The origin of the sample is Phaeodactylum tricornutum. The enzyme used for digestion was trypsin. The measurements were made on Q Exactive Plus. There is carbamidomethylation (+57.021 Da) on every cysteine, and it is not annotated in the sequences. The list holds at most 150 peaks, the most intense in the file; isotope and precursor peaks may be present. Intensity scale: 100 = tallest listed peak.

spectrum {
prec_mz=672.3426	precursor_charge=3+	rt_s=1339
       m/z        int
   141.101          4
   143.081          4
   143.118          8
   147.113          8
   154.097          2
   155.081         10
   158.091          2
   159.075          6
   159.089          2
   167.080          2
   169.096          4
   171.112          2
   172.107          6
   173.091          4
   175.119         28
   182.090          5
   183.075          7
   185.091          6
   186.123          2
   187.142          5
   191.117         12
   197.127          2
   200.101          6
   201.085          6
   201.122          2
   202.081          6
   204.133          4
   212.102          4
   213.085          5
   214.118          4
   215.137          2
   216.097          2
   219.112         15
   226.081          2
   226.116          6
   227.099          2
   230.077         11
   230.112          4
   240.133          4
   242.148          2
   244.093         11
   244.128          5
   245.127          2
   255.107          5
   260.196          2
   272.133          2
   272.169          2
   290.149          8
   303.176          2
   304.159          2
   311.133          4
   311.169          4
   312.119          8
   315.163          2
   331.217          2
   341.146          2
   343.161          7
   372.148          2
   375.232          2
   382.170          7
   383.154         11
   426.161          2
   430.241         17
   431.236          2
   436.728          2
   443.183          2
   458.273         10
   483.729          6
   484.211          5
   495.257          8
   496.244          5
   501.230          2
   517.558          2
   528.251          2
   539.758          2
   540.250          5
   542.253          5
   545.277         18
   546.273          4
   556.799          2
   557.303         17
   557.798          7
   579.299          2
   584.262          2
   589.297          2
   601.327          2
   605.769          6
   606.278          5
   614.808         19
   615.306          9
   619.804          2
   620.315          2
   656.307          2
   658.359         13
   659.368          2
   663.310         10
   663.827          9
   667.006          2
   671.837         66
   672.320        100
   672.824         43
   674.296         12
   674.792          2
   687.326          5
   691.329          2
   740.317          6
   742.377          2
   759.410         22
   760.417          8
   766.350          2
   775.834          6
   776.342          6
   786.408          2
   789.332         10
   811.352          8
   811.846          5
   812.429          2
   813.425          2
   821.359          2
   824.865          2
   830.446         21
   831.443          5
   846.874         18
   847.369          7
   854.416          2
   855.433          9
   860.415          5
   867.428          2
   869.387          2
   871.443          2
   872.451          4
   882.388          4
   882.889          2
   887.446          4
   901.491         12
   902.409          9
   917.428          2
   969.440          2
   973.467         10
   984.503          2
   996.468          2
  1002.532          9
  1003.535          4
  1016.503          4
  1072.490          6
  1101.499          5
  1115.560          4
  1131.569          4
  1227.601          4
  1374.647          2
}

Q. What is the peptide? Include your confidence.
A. QAEAIKDQETAATLNQQR
How sure: 99%
Alternative assignments: none in contention

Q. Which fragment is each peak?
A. y1 (175.119) | y6 (759.410) | y7 (830.446) | y4 (545.277) | y5 (658.359) | y8 (901.491) | b4-17 (383.154) | y9 (1002.532) | b5-18 (495.257) | y6 isotope (760.417) | b3-17 (312.119) | b4-18 (382.170) | b2-17 (183.075) | a2 (172.107) | TAA-18 internal (226.116) | b2 (200.101) | b2-18 (182.090) | y7 isotope (831.443) | TAA internal (244.128) | b5-17 (496.244) | b3-18 (311.133) | y10 (1131.569) | y9 isotope (1003.535) | y1-17 (158.091) | y2 (303.176) | y4-17 (528.251) | y12 (1374.647) | y7-18 (812.429) | y6-17 (742.377) | KDQE internal (501.230) | y3 (431.236) | b8-17 (867.428) | y9-18 (984.503) | y5 isotope (659.368) | b9-17 (996.468) | b12-18^2 (619.804)

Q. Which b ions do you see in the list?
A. b2.

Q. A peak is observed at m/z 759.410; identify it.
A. m/z 759.410 = y6; the last 6 residues (TLNQQR), charge 1+.

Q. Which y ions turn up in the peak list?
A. y1, y2, y3, y4, y5, y6, y7, y8, y9, y10 and y12.